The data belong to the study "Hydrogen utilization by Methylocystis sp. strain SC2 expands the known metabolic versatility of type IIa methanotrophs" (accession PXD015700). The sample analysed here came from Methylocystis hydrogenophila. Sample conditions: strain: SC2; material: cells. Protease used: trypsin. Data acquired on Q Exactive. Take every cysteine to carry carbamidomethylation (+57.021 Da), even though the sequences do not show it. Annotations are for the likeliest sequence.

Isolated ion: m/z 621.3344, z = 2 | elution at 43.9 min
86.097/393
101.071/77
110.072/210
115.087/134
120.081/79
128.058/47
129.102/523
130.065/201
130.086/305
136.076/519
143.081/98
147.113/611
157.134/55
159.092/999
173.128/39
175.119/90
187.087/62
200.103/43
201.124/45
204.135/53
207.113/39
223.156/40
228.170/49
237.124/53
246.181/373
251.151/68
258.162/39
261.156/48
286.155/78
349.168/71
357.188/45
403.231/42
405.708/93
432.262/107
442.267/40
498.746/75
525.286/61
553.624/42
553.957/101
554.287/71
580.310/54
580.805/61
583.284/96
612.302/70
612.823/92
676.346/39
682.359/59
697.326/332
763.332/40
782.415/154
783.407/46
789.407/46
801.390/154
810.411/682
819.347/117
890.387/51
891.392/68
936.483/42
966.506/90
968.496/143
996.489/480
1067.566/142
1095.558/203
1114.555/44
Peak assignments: 86.097 [imm(L/I)] | 129.102 [y1-H2O+] | 130.086 [y1-NH3+] | 147.113 [y1+] | 159.092 [imm(W)] | 228.170 [y2-H2O+] | 246.181 [y2+] | 286.155 [b2+] | 349.168 [b6++] | 357.188 [b3+] | 405.708 [b7++] | 432.262 [y3+] | 498.746 [b8++] | 583.284 [b5+] | 612.823 [parent-NH3++] | 697.326 [b6+] | 782.415 [a7+] | 810.411 [b7+] | 968.496 [a8+] | 996.489 [b8+] | 1067.566 [a9+] | 1095.558 [b9+]
Best match: REAPENLWVK
ID confidence: 99%
Mods: none | Elemental formula: C56H88N16O16 | Theoretical neutral mass: 1240.6564 Da | Precursor error: -1.7 ppm | Explained intensity: 64% | Backbone bonds with an ion: 7 of 9 | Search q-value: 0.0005 | Neutral mass: 1240.654 Da | Order not fixed by the main ion series: R1-E2, P4-E5